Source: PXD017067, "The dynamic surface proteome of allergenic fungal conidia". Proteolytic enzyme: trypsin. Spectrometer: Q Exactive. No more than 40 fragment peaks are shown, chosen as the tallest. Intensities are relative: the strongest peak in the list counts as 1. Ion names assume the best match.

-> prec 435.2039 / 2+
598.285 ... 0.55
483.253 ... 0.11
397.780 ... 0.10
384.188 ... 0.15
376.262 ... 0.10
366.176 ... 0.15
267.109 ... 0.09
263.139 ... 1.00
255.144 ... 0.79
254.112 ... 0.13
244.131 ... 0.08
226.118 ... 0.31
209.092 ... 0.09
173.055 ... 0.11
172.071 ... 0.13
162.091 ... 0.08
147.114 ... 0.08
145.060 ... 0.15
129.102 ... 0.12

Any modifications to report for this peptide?
Modifications to report: none.

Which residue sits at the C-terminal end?
Valine, i.e. V.

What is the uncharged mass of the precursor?
868.393 Da, i.e. (m/z − 1.00728) × 2.

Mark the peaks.
a2: 145.060
b2: 173.055
a3: 244.131
b3-H2O: 254.112
y2: 255.144
EH internal: 267.109
y3-H2O: 366.176
y3: 384.188
y4: 483.253
y5: 598.285

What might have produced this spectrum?
DGVDVEHV
Conf.: near certain

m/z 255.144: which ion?
The peak at m/z 255.144 comes from y2, that is, the last 2 residues (HV), charge 1+.

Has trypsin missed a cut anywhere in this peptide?
No missed cleavages.